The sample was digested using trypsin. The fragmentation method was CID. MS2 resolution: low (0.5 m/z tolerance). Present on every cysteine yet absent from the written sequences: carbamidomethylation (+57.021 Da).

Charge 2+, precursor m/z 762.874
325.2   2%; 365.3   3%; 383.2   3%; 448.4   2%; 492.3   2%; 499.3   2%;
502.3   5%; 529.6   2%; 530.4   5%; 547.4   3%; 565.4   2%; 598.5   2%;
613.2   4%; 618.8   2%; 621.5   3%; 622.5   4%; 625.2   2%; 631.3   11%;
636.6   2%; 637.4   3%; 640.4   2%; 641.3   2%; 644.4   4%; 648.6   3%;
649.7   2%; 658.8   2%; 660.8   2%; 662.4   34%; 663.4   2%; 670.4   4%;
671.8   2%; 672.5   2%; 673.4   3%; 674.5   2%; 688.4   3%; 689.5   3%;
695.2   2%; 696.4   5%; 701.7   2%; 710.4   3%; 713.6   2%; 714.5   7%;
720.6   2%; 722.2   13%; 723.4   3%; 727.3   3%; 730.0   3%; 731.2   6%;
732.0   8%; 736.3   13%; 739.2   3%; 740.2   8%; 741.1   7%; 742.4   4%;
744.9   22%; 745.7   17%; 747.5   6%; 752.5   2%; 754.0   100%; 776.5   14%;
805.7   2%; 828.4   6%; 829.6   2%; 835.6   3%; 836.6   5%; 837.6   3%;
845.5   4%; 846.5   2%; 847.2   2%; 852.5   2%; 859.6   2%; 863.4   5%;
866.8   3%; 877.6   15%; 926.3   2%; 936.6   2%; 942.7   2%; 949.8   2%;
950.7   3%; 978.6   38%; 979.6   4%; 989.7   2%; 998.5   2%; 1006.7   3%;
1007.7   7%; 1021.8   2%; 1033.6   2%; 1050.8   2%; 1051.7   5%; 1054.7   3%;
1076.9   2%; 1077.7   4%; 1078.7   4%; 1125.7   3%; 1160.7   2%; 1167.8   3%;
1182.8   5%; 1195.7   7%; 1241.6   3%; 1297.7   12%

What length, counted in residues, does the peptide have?
Its length is 14 residues.

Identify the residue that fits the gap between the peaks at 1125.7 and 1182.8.
Subtraction gives 57.1, which matches the residue mass of glycine (G) (57.0).

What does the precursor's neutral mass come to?
The calculation (m/z − 1.00728) × 2 returns 1523.733 Da.

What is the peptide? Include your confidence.
1. QVDGFTTNPSLM[+15.9949]AK | almost certain

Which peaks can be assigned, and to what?
y3+ = 365.3 | b4-NH3+ = 383.2 | b5-NH3+ = 530.4 | y5+ = 565.4 | b6-NH3+ = 631.3 | y6-H2O+ = 644.4 | y6+ = 662.4 | y6+ M+1 = 663.4 | prec-H2O++ = 754.0 | y7+ = 776.5 | b8-H2O+ = 845.5 | b8+ = 863.4 | y8+ = 877.6 | y9+ = 978.6 | y9+ M+1 = 979.6 | y10+ = 1125.7 | y11+ = 1182.8 | y12+ = 1297.7